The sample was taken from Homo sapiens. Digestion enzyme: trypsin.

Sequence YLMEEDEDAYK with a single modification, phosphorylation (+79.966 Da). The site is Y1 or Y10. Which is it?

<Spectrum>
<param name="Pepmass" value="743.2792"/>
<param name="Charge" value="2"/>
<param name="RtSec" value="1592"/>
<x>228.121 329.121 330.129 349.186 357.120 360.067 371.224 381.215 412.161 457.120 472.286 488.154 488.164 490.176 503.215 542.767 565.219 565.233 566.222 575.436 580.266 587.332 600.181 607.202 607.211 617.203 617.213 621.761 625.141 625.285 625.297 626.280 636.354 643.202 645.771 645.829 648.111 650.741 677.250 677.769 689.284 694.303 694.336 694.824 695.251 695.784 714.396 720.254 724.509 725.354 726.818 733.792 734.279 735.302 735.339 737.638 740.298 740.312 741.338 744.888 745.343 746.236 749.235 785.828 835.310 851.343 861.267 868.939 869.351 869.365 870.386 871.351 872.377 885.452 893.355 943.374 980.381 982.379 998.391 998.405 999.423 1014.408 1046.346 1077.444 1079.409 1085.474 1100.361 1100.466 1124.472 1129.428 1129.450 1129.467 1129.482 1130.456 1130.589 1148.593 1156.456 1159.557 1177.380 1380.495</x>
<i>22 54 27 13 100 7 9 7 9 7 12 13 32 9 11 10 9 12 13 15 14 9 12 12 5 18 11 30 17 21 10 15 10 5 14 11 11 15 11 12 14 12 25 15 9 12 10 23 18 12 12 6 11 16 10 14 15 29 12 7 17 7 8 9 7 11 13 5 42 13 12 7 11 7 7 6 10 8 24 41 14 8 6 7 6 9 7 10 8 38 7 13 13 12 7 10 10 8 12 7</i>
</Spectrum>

The site that agrees with b2 at 357.120, y7 at 869.351 and y9 at 1129.428 is Y1 and not Y10. The site is Y1, that is, Y[Phospho]LMEEDEDAYK.

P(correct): 0.99
Ions assigned:
mz,ion
329.121,a2
357.120,b2
381.215,y3
488.164,b3
503.215,int. LMEE
565.219,y9(2+)
617.203,b4
621.761,y10(2+)
625.285,y5
694.303,p-H3PO4(2+)
734.279,p-H2O(2+)
740.312,y6
746.236,b5
851.343,y7-H2O
861.267,b6
869.351,y7
980.381,y8-H2O
998.391,y8
1129.428,y9